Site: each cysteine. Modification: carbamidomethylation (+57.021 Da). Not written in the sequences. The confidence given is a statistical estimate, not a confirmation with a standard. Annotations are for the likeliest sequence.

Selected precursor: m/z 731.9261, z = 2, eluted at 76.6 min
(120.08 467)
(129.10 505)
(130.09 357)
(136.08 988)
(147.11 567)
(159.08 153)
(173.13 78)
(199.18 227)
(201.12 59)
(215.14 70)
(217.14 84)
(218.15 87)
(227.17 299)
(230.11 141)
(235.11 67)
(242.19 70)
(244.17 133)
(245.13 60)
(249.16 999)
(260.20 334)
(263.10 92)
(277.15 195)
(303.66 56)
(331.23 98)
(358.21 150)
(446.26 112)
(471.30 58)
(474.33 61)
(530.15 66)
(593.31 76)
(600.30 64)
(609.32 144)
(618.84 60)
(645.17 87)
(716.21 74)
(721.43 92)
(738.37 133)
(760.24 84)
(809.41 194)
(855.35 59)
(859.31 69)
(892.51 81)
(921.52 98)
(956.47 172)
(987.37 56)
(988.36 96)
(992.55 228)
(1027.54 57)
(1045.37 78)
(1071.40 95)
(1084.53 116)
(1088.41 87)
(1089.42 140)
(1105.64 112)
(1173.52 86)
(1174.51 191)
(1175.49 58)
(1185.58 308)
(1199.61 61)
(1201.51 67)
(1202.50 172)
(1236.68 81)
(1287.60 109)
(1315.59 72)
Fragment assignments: y1-H2O (129.10), y1-NH3 (130.09), y1 (147.11), a2 (199.18), b2 (227.17), y2 (244.17), b3 (358.21), b4 (471.30), y11(2+) (618.84), y6 (721.43), y8 (921.52), b9 (992.55), b10 (1105.64), y11 (1236.68)
Match: LLMLAAEHILNPK - secure
Molecular formula: C67H115N17O17S
Share of listed intensity explained: 29%
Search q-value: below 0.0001
Precursor neutral mass: 1461.838 Da

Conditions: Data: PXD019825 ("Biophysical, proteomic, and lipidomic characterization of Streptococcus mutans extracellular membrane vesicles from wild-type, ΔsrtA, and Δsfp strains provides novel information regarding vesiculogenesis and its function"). The sample is from Streptococcus mutans serotype C. Recorded for this sample: material: cytoplasmic membrane; medium: Terleckyj defined medium; genotype: wild type. Enzyme: trypsin. Which instrument? Q Exactive HF.